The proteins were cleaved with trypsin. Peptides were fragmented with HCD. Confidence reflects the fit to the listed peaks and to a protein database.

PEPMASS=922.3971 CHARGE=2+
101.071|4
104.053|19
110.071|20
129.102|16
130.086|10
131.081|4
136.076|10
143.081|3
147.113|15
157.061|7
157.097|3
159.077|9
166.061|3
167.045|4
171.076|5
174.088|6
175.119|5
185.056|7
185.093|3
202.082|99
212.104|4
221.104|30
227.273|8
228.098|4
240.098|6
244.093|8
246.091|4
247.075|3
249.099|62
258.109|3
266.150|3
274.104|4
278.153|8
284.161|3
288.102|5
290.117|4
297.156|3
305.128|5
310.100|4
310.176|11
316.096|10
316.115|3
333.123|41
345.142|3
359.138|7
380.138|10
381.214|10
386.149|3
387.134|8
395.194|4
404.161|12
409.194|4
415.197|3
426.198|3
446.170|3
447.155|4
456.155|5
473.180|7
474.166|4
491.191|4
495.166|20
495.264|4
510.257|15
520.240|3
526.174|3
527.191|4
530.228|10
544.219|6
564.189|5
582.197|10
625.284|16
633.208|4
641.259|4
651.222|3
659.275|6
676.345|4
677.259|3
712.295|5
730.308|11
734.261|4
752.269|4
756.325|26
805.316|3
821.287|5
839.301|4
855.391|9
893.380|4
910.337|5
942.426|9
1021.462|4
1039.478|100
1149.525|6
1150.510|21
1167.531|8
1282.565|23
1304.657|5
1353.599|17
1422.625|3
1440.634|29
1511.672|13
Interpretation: SNMASADQPSVMDEAYK (prob. 0.99)
Mods: none | Elemental formula: C75H118N20O30S2 | Theoretical neutral mass: 1842.7764 Da | Precursor mass error: +1.8 ppm | Intensity explained: 68% | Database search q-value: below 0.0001 | Neutral mass: 1842.780 Da | Stretches of unproven order: S1-N2
Identified fragments: {"imm Q": 101.071, "imm M": 104.053, "y1-H2O": 129.102, "y1-NH3": 130.086, "int. AS-CO": 131.081, "imm Y": 136.076, "y1": 147.113, "int. PS-CO": 157.097, "int. AS": 159.077, "a2": 174.088, "b2-NH3": 185.056, "int. PS": 185.093, "b2": 202.082, "int. DQ": 244.093, "int. NM": 246.091, "int. MD": 247.075, "int. PSV-H2O": 266.150, "int. SAD": 274.104, "int. PSV": 284.161, "int. MAS": 290.117, "a3": 305.128, "y2": 310.176, "b3-NH3": 316.096, "int. DEA": 316.115, "b3": 333.123, "int. ASAD": 345.142, "y3": 381.214, "b4-H2O": 386.149, "b4-NH3": 387.134, "b4": 404.161, "int. MDEA": 447.155, "b5-H2O": 473.180, "b5-NH3": 474.166, "b5": 491.191, "y4": 510.257, "y9^2": 520.240, "int. PSVMD": 530.228, "b6-H2O": 544.219, "y5": 625.284, "int. PSVMDE": 659.275, "b7": 677.259, "y6": 756.325, "b8": 805.316, "y7": 855.391, "y8": 942.426, "y9-H2O": 1021.462, "y9": 1039.478, "y10-H2O": 1149.525, "y10-NH3": 1150.510, "y10": 1167.531, "y11": 1282.565, "y12": 1353.599, "y13-H2O": 1422.625, "y13": 1440.634, "y14": 1511.672}